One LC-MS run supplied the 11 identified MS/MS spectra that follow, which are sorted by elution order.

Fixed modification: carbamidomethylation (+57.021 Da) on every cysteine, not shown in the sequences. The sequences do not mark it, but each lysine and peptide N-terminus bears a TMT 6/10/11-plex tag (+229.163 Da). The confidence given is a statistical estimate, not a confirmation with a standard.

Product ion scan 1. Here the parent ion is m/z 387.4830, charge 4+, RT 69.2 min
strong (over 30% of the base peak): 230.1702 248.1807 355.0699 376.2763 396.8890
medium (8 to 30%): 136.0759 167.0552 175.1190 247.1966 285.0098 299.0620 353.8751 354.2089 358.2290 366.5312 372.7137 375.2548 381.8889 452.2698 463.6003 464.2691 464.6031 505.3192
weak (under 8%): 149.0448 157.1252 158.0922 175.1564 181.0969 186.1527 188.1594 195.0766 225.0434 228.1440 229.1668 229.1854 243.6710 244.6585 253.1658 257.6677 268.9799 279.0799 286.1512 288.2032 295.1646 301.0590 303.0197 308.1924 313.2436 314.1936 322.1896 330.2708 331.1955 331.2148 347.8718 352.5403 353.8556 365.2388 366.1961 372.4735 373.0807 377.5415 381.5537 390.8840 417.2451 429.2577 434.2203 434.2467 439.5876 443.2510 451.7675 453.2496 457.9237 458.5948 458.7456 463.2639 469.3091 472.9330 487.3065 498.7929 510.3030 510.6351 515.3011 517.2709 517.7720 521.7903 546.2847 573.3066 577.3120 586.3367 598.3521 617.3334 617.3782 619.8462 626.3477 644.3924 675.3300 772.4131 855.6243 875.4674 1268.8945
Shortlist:
#1 QREELREK isolated at M+1: probable, 90%
Monoisotopic mass: 1544.9040 Da
Bonds covered: 7 of 7
Protein match: U4/U6.U5 tri-snRNP-associated protein 1 (SART1, O43290)
Order not shown by the fragments: none
Peaks accounted for: cleaved tag 230.1702, y2^2 253.1658, b2^2 257.6677, b3^2 322.1896, y3^2 331.2148, b6^3 347.8718, b1 358.2290, y1 376.2763, b7^3 390.8840, b5-18^2 434.2467, b5^2 443.2510, y5^2 452.2698, y2-18 487.3065, y2 505.3192, b7-17^2 577.3120, y7-17^2 586.3367, b3-17 626.3477, y3-17 644.3924, b4 772.4131

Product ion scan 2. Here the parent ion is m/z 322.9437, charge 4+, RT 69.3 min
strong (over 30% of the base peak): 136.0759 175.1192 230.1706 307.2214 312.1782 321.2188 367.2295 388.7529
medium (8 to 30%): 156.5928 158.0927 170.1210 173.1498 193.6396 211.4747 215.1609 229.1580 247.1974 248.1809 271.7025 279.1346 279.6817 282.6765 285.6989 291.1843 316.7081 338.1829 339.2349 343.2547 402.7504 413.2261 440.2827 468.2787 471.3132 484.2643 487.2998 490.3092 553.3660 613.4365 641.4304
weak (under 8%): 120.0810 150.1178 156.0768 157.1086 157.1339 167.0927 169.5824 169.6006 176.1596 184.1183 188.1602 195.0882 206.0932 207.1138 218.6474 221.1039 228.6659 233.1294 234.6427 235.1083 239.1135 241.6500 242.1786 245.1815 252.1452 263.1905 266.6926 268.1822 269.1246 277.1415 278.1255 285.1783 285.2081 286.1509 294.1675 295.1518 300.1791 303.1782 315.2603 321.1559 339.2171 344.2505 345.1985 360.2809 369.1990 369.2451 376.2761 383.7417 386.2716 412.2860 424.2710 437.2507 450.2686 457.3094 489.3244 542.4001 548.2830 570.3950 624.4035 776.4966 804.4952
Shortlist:
#1 RAIAYATHR isolated at M+1: secure, 99%
Monoisotopic mass: 1286.7410 Da
Bonds covered: 8 of 8
Protein match: Proteasome subunit beta type-8 (PSMB8, P28062)
Order not shown by the fragments: none
Peaks accounted for: imm Y 136.0759, y2^2 156.5928, y1-18 157.1086, y1-17 158.0927, y1 175.1192, b1^2 193.6396, y3^2 207.1138, b2^2 229.1580, cleaved tag 230.1706, b3^2 285.6989, y2-18 294.1675, y2-17 295.1518, y2 312.1782, b4^2 321.2188, b1 386.2716, b5^2 402.7504, y3 413.2261, b2-17 440.2827, b2 457.3094, y4 484.2643, a3 542.4001, b3-17 553.3660, b3 570.3950, a4 613.4365, b4-17 624.4035, b4 641.4304, a5 776.4966, b5 804.4952

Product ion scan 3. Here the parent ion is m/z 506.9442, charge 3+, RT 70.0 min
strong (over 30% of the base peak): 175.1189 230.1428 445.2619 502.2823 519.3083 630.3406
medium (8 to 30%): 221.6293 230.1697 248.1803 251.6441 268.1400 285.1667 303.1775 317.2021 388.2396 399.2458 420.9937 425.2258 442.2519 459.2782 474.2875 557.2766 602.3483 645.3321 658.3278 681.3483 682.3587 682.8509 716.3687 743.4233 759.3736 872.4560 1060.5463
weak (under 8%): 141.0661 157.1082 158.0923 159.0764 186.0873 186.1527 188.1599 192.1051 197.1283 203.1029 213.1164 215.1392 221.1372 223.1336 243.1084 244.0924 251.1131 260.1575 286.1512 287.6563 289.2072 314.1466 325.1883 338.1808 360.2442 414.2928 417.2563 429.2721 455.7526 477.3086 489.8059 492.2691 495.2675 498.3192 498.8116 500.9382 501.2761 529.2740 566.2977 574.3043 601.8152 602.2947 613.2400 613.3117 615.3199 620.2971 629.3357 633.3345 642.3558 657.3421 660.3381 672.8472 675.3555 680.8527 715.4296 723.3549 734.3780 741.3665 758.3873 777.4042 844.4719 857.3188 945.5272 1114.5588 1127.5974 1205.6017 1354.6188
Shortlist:
#1 SAGGQLTTDQRR: secure, 99%
Monoisotopic mass: 1517.8113 Da
Mass error: -0.4 ppm
Bonds covered: 10 of 11
Protein match: Ras GTPase-activating-like protein IQGAP1 (IQGAP1, P46940)
Order not shown by the fragments: Q10-R11
Peaks accounted for: y1-18 157.1082, y1-17 158.0923, y1 175.1189, GQ internal 186.0873, LT-18 internal 197.1283, TT internal 203.1029, LT internal 215.1392, y3-17^2 221.6293, y3^2 230.1428, cleaved tag 230.1697, GGQ internal 243.1084, DQ internal 244.0924, QR internal 285.1667, y4^2 287.6563, a1 289.2072, AGGQ internal 314.1466, b1 317.2021, y5^2 338.1808, a2 360.2442, b2 388.2396, y3-17 442.2519, b3 445.2619, y3 459.2782, a4 474.2875, precursor-18^3 500.9382, precursor-18^3 iso1 501.2761, b4 502.2823, y9-17^2 529.2740, y4-17 557.2766, y10^2 566.2977, y4 574.3043, y11^2 601.8152, a5 602.3483, b5-17 613.3117, b5 630.3406, y5-18 657.3421, y5-17 658.3278, y5 675.3555, a6 715.4296, b6 743.4233, y6-18 758.3873, y6-17 759.3736, b7 844.4719, y7-17 872.4560, b8 945.5272, b9 1060.5463, y10-17 1114.5588

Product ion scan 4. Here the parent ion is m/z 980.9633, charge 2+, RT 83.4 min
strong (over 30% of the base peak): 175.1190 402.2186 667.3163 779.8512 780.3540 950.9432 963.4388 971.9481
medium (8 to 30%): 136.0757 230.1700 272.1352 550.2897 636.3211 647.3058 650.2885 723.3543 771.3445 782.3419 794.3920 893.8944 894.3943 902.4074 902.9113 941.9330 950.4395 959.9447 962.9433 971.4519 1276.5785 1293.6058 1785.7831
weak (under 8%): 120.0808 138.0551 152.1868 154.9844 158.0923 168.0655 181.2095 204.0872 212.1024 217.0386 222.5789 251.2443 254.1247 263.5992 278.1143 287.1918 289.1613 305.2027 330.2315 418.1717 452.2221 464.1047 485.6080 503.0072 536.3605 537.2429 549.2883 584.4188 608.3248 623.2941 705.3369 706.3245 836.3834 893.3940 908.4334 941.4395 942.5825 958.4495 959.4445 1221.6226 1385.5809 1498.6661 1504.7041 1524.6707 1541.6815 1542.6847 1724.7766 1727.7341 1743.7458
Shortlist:
#1 GDFSSANNRDNTYNR isolated at M+1: secure, 99%
Monoisotopic mass: 1958.9034 Da
Bonds covered: 12 of 14
Protein match: Fibrinogen alpha chain (FGA, P02671)
Order not shown by the fragments: N8-R9, N11-T12
Peaks accounted for: imm F 120.0808, imm Y 136.0757, y1-17 158.0923, y1 175.1190, cleaved tag 230.1700, y2-17 272.1352, YN internal 278.1143, b1 287.1918, y2 289.1613, b2 402.2186, y3 452.2221, b3 549.2883, b3 iso1 550.2897, a4 608.3248, b4 636.3211, b10^2 647.3058, y5-17 650.2885, y5 667.3163, b5-18 705.3369, y12^2 706.3245, b5 723.3543, y13-17^2 771.3445, y13^2 779.8512, y13^2 iso1 780.3540, y6 782.3419, b6 794.3920, b13^2 836.3834, b14^2 893.3940, b14^2 iso1 893.8944, b14^2 iso2 894.3943, b7 908.4334, precursor-18^2 971.4519, precursor-17^2 971.9481, b10-17 1276.5785, b10 1293.6058, y13-17 1541.6815, y13-17 iso1 1542.6847, b14 1785.7831

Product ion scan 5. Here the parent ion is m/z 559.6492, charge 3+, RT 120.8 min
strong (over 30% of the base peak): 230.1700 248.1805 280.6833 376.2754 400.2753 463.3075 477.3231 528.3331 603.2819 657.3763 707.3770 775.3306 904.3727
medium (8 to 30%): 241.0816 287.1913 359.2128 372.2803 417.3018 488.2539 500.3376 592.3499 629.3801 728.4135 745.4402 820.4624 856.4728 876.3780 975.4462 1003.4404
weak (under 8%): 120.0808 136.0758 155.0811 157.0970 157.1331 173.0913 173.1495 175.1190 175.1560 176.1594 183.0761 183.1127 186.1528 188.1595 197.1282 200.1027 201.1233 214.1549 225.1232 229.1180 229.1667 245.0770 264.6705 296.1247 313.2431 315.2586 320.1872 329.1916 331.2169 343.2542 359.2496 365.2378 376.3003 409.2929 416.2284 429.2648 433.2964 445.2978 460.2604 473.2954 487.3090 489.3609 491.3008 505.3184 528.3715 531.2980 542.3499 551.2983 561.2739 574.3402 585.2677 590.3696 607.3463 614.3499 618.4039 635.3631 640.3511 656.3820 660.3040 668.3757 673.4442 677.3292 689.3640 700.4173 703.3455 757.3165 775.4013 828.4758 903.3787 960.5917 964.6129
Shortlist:
#1 GLQEAQLDDTK isolated at M+1: secure, 99%
Monoisotopic mass: 1674.9194 Da
Bonds covered: 10 of 10
Protein match: FYVE and coiled-coil domain-containing protein 1 (FYCO1, Q9BQS8)
Order not shown by the fragments: none
Peaks accounted for: cleaved tag 230.1700, b1 287.1913, y1-17 359.2496, a2 372.2803, y1 376.2754, b2 400.2753, y2 477.3231, a3 500.3376, b3 528.3331, y3-18 574.3402, y3 592.3499, a4 629.3801, b4-17 640.3511, b4 657.3763, y4-18 689.3640, a5 700.4173, y4 707.3770, b5 728.4135, y5 820.4624, a6 828.4758, b6 856.4728

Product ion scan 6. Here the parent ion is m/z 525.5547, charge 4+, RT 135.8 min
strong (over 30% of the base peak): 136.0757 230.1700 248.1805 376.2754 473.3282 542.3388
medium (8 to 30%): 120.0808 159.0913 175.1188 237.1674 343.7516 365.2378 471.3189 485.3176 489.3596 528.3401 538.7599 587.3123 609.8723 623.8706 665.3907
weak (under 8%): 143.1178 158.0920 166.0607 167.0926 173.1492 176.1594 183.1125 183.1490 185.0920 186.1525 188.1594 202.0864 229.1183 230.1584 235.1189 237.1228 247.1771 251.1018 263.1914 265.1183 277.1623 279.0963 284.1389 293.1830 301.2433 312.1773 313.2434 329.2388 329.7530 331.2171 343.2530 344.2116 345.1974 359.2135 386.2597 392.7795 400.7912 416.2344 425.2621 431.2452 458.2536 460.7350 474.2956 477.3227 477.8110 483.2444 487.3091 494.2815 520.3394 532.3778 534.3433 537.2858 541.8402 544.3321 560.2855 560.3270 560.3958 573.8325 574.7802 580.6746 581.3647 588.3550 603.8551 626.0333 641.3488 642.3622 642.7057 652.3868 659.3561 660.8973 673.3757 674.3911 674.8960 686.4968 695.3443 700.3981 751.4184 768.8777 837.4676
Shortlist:
#1 VKPWNYTYDPK isolated at M+1: secure, 99%
Monoisotopic mass: 2097.1867 Da
Bonds covered: 9 of 10
Protein match: Glycogenin-1 (GYG1, P46976)
Order not shown by the fragments: P3-W4
Peaks accounted for: imm Y 136.0757, imm W 159.0913, cleaved tag 230.1700, YT-28 internal 237.1228, y2^2 237.1674, YD-28 internal 251.1018, YT internal 265.1183, YD internal 279.0963, PW internal 284.1389, a1 301.2433, b1 329.2388, b2^2 343.7516, y1 376.2754, y2 473.3282, b4^2 485.3176, b5^2 542.3388, y3 588.3550, b6^2 623.8706, b7-18^2 665.3907, b7^2 674.3911, b7^2 iso1 674.8960, b2 686.4968, y4 751.4184

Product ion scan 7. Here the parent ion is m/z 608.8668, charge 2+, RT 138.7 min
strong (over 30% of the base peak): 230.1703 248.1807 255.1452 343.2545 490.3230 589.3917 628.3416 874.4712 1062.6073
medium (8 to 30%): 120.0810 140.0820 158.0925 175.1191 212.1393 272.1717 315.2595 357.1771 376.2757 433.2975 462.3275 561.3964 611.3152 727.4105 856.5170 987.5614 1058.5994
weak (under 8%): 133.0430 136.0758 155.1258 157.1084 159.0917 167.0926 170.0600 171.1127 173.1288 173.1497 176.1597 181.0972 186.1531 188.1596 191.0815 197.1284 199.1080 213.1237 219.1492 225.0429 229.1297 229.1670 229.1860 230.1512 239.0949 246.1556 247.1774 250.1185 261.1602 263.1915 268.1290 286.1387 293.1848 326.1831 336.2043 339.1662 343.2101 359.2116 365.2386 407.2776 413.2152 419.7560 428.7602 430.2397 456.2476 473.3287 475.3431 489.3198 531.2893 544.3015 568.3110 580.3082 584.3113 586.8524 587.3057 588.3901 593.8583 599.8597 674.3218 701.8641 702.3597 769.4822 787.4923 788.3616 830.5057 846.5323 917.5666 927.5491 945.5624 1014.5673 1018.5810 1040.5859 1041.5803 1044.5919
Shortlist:
#1 LFVPTSAPR: secure, 99%
Monoisotopic mass: 1215.7178 Da
Mass error: +1.0 ppm
Bonds covered: 8 of 8
Protein match: Endoplasmin (HSP90B1, P14625)
Order not shown by the fragments: none
Peaks accounted for: imm F 120.0810, y1-18 157.1084, y1-17 158.0925, PT-28 internal 171.1127, y1 175.1191, PT-18 internal 181.0972, VP internal 197.1284, PT internal 199.1080, cleaved tag 230.1703, y2-17 255.1452, PTS-18 internal 268.1290, y2 272.1717, PTS internal 286.1387, a1 315.2595, y3-17 326.1831, y3 343.2101, b1 343.2545, PTSA internal 357.1771, y4-17 413.2152, y4 430.2397, a2 462.3275, b2 490.3230, y5 531.2893, a3 561.3964, b3 589.3917, precursor-18^2 599.8597, y6-17 611.3152, y6 628.3416, y7 727.4105, b5-18 769.4822, b5 787.4923, b6-18 856.5170, y8 874.4712, a7 917.5666, b7-18 927.5491, b7 945.5624

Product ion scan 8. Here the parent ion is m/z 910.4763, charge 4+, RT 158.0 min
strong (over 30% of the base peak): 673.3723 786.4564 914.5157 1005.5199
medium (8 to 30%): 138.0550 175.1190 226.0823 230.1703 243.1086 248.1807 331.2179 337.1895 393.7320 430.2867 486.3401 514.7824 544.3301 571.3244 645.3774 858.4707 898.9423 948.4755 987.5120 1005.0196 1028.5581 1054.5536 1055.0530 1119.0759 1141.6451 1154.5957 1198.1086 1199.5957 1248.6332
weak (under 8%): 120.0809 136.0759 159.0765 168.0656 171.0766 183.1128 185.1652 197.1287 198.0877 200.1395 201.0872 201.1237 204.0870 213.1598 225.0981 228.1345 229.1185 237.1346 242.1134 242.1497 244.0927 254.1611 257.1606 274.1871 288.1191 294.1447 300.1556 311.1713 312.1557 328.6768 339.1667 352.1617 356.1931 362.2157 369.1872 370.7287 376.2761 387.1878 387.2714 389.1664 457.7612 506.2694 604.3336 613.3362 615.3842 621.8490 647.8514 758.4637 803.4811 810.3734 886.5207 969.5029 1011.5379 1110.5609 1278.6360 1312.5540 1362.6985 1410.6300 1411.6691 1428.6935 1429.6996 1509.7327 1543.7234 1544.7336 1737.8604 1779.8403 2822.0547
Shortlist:
#1 TVNELQNLTSAEVIVPRDQTPDENEEVIVR isolated at M+2: secure, 99%
Monoisotopic mass: 3635.8845 Da
Bonds covered: 25 of 29
Protein match: Insulin-like growth factor 2 mRNA-binding protein 2 (IGF2BP2, Q9Y6M1)
Order not shown by the fragments: P16-R17, Q19-T20, P21-D22, N24-E25
Peaks accounted for: SA internal 159.0765, y1 175.1190, VI-28 internal 185.1652, VP internal 197.1287, NL-28 internal 200.1395, AE internal 201.0872, EV-28 internal 201.1237, VI internal 213.1598, NE-18 internal 226.0823, NL internal 228.1345, EV internal 229.1185, cleaved tag 230.1703, LQ internal 242.1497, QN internal 243.1086, NE internal 244.0927, PR internal 254.1611, y2-17 257.1606, y2 274.1871, SAE internal 288.1191, AEV internal 300.1556, b1 331.2179, LQN internal 356.1931, PRD internal 369.1872, SAEV internal 387.1878, y3 387.2714, TSAE internal 389.1664, b2 430.2867, y4 486.3401, b3 544.3301, y5 615.3842, a4 645.3774, b4 673.3723, a5 758.4637, b5 786.4564, y7 858.4707, a6 886.5207, y15^2 898.9423, b6 914.5157, y16^2 948.4755, y8-18 969.5029, y8 987.5120, y17^2 1005.0196, y17^2 iso1 1005.5199, b7-17 1011.5379, b7 1028.5581, y18^2 1054.5536, y18^2 iso1 1055.0530, y19-17^2 1110.5609, y19^2 1119.0759, b8 1141.6451, y20^2 1154.5957, y21^2 1198.1086, y10 1199.5957, y22^2 1248.6332, y12-17 1411.6691, y12 1428.6935, y12 iso1 1429.6996, y13 1543.7234, y13 iso1 1544.7336, y15-17 1779.8403

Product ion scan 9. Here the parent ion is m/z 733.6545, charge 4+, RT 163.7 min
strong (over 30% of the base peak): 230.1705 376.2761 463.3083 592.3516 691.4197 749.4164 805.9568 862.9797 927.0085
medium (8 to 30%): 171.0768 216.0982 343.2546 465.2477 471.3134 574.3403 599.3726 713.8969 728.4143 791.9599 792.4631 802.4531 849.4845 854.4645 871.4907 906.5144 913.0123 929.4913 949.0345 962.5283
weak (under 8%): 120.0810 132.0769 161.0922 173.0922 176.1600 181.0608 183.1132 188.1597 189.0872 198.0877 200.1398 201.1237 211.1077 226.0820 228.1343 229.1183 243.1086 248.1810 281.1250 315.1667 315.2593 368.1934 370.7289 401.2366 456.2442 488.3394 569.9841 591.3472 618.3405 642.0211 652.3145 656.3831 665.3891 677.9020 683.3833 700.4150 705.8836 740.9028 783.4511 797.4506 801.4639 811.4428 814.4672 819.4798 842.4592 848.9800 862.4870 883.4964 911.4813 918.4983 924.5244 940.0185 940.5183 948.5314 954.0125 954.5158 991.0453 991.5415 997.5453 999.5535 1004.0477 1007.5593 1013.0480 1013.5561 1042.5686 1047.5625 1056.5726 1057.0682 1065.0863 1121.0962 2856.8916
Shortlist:
#1 LQQENSILRDALNQATSQVESK isolated at M+1: secure, 99%
Monoisotopic mass: 2929.5875 Da
Bonds covered: 20 of 21
Protein match: Ribosome-binding protein 1 (RRBP1, Q9P2E9)
Order not shown by the fragments: L8-R9
Peaks accounted for: TS-28 internal 161.0922, TS-18 internal 171.0768, AT internal 173.0922, SI-18 internal 183.1132, TS internal 189.0872, SQ-18 internal 198.0877, LN-28 internal 200.1398, SI internal 201.1237, VE-18 internal 211.1077, SQ internal 216.0982, LN internal 228.1343, VE internal 229.1183, cleaved tag 230.1705, NQ internal 243.1086, NSI internal 315.1667, a1 315.2593, b1 343.2546, y1 376.2761, y5-18^2 401.2366, y2 463.3083, b2 471.3134, y3-18 574.3403, y3 592.3516, b3 599.3726, b9^2 656.3831, y4 691.4197, a4 700.4150, b10^2 713.8969, b4 728.4143, b11-17^2 740.9028, b11^2 749.4164, b12-17^2 797.4506, y5-18 801.4639, y5-17 802.4531, b12^2 805.9568, a5 814.4672, y5 819.4798, b5 842.4592, b13-17^2 854.4645, b13^2 862.9797, y6 906.5144, b6-18 911.4813, b14-17^2 918.4983, b14^2 927.0085, b6 929.4913, b15-17^2 954.0125, b15-17^2 iso1 954.5158, b15^2 962.5283, b16-18^2 1004.0477, y7 1007.5593, b16^2 1013.0480, b16^2 iso1 1013.5561, b7 1042.5686, b17-18^2 1047.5625, b17^2 1056.5726, b17^2 iso1 1057.0682

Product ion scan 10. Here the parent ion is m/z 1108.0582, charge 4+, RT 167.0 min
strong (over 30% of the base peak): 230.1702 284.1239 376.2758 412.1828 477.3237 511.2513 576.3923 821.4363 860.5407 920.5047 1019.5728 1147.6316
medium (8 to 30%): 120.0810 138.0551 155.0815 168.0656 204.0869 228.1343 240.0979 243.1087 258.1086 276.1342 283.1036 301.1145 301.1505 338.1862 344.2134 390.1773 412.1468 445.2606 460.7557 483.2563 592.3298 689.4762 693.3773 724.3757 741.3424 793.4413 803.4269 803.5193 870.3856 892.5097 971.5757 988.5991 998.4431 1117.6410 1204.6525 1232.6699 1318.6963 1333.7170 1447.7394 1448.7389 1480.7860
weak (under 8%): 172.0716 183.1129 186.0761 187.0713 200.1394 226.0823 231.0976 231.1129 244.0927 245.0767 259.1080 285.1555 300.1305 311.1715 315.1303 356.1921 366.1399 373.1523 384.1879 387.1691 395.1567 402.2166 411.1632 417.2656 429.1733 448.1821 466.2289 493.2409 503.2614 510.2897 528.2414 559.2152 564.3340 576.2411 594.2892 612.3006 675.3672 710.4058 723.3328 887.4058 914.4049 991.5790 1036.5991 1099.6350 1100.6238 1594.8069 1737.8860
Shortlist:
#1 NTFTQVVQGNEFQNIPGEQVTEEQFTDEQGNIVTK isolated at M+2: probable, 95%
Monoisotopic mass: 4426.1970 Da
Bonds covered: 24 of 34
Protein match: Ankyrin-1 (ANK1, P16157)
Order not shown by the fragments: Q13-E22, E23-Q24
Peaks accounted for: imm F 120.0810, PG internal 155.0815, GN internal 172.0716, GE internal 187.0713, QV-28 internal 200.1394, NE-18 internal 226.0823, QV internal 228.1343, cleaved tag 230.1702, TE internal 231.0976, EQ-18 internal 240.0979, QN internal 243.1087, NE internal 244.0927, DE internal 245.0767, EQ internal 258.1086, FQ internal 276.1342, GNE-18 internal 283.1036, PGE internal 284.1239, VQG internal 285.1555, QGN internal 300.1305, GNE internal 301.1145, GEQ internal 315.1303, b1 344.2134, QNI internal 356.1921, y1 376.2758, FQN internal 390.1773, PGEQ internal 412.1828, a2 417.2656, QGNE internal 429.1733, b2 445.2606, GNEF internal 448.1821, y2 477.3237, FQNI internal 503.2614, PGEQV internal 511.2513, a3 564.3340, y3 576.3923, b3 592.3298, PGEQVT internal 612.3006, b4-18 675.3672, y4 689.4762, b4 693.3773, a5 793.4413, b5-18 803.4269, y5 803.5193, b5 821.4363, y6 860.5407, a6 892.5097, b6 920.5047, y7-17 971.5757, y7 988.5991, a7 991.5790, b7 1019.5728, y8-18 1099.6350, y8-17 1100.6238, y8 1117.6410, b8 1147.6316, b9 1204.6525, y9 1232.6699, b10 1318.6963, y10 1333.7170, b11 1447.7394, b11 iso1 1448.7389, y11 1480.7860, b12 1594.8069, y13 1737.8860

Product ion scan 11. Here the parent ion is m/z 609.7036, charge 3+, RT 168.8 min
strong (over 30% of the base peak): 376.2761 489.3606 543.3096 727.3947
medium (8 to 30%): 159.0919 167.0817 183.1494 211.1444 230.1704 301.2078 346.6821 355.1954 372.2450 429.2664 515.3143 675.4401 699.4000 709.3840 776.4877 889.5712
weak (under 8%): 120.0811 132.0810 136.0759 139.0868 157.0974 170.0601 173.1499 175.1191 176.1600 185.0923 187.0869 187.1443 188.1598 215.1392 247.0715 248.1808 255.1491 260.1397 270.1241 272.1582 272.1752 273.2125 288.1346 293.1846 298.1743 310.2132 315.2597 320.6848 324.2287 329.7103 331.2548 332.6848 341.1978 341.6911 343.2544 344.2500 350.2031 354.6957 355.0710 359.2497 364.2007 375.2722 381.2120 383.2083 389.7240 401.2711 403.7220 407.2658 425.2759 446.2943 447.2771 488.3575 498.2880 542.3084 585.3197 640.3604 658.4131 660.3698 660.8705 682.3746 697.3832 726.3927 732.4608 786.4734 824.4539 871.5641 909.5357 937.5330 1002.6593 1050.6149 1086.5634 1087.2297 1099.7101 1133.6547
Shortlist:
#1 AAGNPSPILTWLK isolated at M+1: secure, 99%
Monoisotopic mass: 1825.0867 Da
Bonds covered: 12 of 12
Protein match: Hemicentin-1 (HMCN1, Q96RW7)
Order not shown by the fragments: none
Peaks accounted for: PS-28 internal 157.0974, imm W 159.0919, PS-18 internal 167.0817, PI-28 internal 183.1494, PS internal 185.0923, LT-28 internal 187.1443, PI internal 211.1444, LT internal 215.1392, cleaved tag 230.1704, TW-28 internal 260.1397, TW-18 internal 270.1241, a1 273.2125, TW internal 288.1346, SPI internal 298.1743, b1 301.2078, PIL internal 324.2287, y3-17^2 329.7103, a2 344.2500, y1-17 359.2497, b2 372.2450, y1 376.2761, a3 401.2711, PILT internal 425.2759, b3 429.2664, y2 489.3606, a4 515.3143, b4 543.3096, b5 640.3604, y3-17 658.4131, y3 675.4401, a6 699.4000, b6-18 709.3840, b6 727.3947, y4 776.4877, b7 824.4539, y5-18 871.5641, y5 889.5712, a8 909.5357, b8 937.5330, y6 1002.6593, b9 1050.6149, y7 1099.7101, b10-18 1133.6547

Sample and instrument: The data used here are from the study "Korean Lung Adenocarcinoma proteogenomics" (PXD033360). organism=Homo sapiens. Recorded for this sample: material: lung tissue; clinical group: never-smoker lung adenocarcinoma without EGFR or ALK alteration; extract: tryptic peptides, high-pH reversed-phase fraction, global proteome; fraction: 1. Protein cleavage by trypsin. Measured on Q Exactive (HCD).